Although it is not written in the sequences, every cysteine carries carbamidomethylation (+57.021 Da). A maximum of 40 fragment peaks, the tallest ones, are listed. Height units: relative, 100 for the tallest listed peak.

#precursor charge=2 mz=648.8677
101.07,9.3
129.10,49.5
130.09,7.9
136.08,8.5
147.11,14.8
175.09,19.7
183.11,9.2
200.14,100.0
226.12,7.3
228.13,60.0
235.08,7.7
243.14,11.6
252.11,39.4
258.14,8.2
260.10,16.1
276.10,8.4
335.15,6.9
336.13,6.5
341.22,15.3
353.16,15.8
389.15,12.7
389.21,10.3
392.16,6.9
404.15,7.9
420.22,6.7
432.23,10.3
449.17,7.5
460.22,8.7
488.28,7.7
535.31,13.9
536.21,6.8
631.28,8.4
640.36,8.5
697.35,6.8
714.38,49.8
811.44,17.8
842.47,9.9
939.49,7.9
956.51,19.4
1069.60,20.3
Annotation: 147.11 = y1, 389.21 = y3, 488.28 = y4, 714.38 = y6, 842.47 = y7, 956.51 = y8, 1069.60 = y9, 535.31 = y9^2+, 228.13 = b2, 341.22 = b3, 129.10 = y1-18, 130.09 = y1-17, 258.14 = y2-17, 697.35 = y6-17, 939.49 = y8-17, 200.14 = a2, 640.36 = parent-17^2+, 243.14 = internal NK, 101.07 = imm(Q)
Top hit: NILNKPEVNQK
Est. probability: 0.99
Modifications: none
Formula: C56H97N17O18
Monoisotopic mass: 1295.7197 Da
Mass error: +0.8 ppm
Explained intensity: 64%
Backbone bonds with an ion: 7 of 10
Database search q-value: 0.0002
Source protein: Kinesin-like protein KIF11 (KIF11, P52732)
Residues: 358-368
Organism: Homo sapiens
Observed mass: 1295.721 Da

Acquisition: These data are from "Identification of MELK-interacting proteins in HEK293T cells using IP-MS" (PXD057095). This one is from Homo sapiens. Experimental condition: strain: HEK293T; material: cell lysate; extract: anti-FLAG immunoprecipitate, 3×FLAG peptide eluate; time: 48 h after transfection. enzyme=trypsin. Fragmentation: HCD; instrument: Q Exactive HF.